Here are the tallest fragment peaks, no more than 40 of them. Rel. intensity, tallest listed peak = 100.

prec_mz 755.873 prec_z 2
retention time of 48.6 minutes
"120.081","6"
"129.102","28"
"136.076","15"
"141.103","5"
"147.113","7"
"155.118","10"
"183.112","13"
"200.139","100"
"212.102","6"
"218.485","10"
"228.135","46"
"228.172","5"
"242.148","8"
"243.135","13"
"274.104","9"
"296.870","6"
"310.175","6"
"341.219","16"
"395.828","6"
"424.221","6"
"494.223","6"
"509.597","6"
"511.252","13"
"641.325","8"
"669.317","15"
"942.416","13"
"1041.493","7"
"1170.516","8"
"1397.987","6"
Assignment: NIIEVSADSASNYK
ID confidence: 99%
Modified residues: none | Monoisotopic mass: 1509.7311 Da | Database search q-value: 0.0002 | Neutral mass: 1509.731 Da | Specificity: one end was not made by the enzyme | Order not shown by the fragments: N1-I2, S6-D8, S9-A10
Fragment matches: y1-H2O (129.102), immonium Y (136.076), y1 (147.113), a2 (200.139), b2 (228.135), internal IE (243.135), internal SAD (274.104), y2 (310.175), b3 (341.219), y3 (424.221), y4-NH3 (494.223), y4 (511.252), y6 (669.317), y9 (942.416), y10 (1041.493), y11 (1170.516)

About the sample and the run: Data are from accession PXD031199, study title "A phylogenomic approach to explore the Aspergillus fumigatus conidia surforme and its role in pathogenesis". Proteins were proteolysed with trypsin. Recorded on Q Exactive HF.